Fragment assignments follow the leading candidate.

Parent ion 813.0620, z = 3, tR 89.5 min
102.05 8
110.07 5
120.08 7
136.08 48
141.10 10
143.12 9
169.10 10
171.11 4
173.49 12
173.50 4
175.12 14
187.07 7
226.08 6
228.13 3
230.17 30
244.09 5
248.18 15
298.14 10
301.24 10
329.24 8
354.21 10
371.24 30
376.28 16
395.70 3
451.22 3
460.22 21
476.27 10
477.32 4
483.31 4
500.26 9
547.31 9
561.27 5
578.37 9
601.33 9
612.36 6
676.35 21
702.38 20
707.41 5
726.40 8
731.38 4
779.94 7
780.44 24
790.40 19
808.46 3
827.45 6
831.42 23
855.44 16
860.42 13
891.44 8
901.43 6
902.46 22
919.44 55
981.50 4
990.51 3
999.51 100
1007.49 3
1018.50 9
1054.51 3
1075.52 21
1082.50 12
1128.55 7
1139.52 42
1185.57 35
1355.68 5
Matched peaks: immonium E 102.05, immonium Y 136.08, int(PA-28) 141.10, int(GI-28) 143.12, int(PA) 169.10, int(GI) 171.11, y1 175.12, int(GE) 187.07, int(EN-18) 226.08, int(GIG) 228.13, intact tag 230.17, int(EN) 244.09, int(EPA) 298.14, a1 301.24, b1 329.24, y3-17 354.21, y3 371.24, b2 476.27, b3-64 483.31, y9^2 500.26, b3 547.31, y5 601.33, b4-64 612.36, b4 676.35, y6 702.38, b5-64 726.40, b5 790.40, y7 831.42, b6-64 855.44, a6 891.44, b6-18 901.43, y8 902.46, b6 919.44, y9-18 981.50, y9 999.51, b7-64 1018.50, a7 1054.51, b8-64 1075.52, b7 1082.50, y10 1128.55, b8 1139.52, y11 1185.57, y13 1355.68
Assignment: [TMT6plex]-VM[Oxidation]AENEYGIGEPAETTEPVR
Match probability: 0.99
Mods: a TMT 6/10/11-plex tag on the N-terminus and oxidation on M2
Molecular formula: C101[13C]4H166N25[15N]O38S
Mass error: -1.6 ppm
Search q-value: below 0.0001
Measured neutral mass: 2436.164 Da
Order not fixed by the main ion series: T16-E17, P18-V19

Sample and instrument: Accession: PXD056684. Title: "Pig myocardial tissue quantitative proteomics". The sample was prepared from Sus scrofa domesticus. The proteins were cleaved with trypsin. Spectra were acquired by HCD fragmentation; the instrument was Orbitrap Fusion.